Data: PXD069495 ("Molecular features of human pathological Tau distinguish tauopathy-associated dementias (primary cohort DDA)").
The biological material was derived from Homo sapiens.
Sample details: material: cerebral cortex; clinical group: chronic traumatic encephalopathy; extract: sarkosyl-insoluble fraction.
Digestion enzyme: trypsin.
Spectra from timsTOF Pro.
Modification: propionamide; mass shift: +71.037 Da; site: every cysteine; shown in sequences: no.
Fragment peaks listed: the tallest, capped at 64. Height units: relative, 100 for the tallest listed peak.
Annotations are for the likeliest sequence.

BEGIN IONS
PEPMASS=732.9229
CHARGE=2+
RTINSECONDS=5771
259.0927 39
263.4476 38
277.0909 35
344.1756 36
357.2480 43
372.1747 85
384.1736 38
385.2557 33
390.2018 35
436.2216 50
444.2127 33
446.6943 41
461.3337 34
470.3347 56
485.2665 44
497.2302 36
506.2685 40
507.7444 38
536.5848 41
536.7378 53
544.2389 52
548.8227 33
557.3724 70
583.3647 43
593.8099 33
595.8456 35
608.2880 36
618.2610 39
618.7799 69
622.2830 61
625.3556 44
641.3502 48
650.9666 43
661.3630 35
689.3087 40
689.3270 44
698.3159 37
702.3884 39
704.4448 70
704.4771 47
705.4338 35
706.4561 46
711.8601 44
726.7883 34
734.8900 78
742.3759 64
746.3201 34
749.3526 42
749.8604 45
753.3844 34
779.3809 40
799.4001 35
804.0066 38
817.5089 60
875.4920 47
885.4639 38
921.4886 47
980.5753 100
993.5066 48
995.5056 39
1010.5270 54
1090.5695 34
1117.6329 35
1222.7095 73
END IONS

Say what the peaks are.
357.2480 y(3) +PIK, 470.3347 y(4) +L, 557.3724 y(5) +S, 704.4448 y(6) +F, 817.5089 y(7) +L, 980.5753 y(8) +Y, 1222.7095 y(10) +EI, 372.1747 b(3) +LEE, 485.2665 b(4) +I, 995.5056 b(8), 1090.5695 b(9)-18, 344.1756 a(3)

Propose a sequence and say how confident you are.
1) LEEIYLFSLPIK, confident

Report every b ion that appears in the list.
b3, b4 and b8.